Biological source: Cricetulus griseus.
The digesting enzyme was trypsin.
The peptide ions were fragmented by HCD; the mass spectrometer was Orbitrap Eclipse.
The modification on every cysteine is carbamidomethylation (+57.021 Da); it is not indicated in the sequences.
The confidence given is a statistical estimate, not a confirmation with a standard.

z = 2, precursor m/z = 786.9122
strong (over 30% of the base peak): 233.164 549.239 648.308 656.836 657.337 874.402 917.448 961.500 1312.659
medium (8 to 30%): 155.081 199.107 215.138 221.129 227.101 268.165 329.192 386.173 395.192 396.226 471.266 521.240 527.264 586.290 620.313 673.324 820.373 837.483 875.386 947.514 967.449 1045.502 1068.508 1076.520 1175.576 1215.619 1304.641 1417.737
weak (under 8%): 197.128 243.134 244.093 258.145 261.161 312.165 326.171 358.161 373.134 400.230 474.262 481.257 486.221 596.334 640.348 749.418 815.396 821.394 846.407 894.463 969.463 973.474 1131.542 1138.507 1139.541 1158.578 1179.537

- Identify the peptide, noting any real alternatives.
  FIPGLQMLSDAAPGR
Confidence in the match: 0.99

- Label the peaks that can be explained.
  657.337 y13 2+ isotope, 656.836 y13 2+, 233.164 a2, 1312.659 y13, 917.448 y9, 673.324 y7, 329.192 y3, 1045.502 y10, 471.266 y5, 396.226 internal-PGLQ, 268.165 internal-IPG, 1215.619 y12, 527.264 internal-PGLQM, 586.290 y6, 640.348 internal-PGLQML, 400.230 y4, 1158.578 y11, 261.161 b2, 312.165 y3-NH3
Another precursor seems to contribute: RDNYVPEVSALDQEIIEVDPDTKEMLK/4 at m/z 787.39, with 549.239 b4, 648.308 b5, 749.418 y6, 874.402 b7, 961.500 y8, 973.474 b8, 1076.520 y9, 1131.542 b10, 1304.641 y11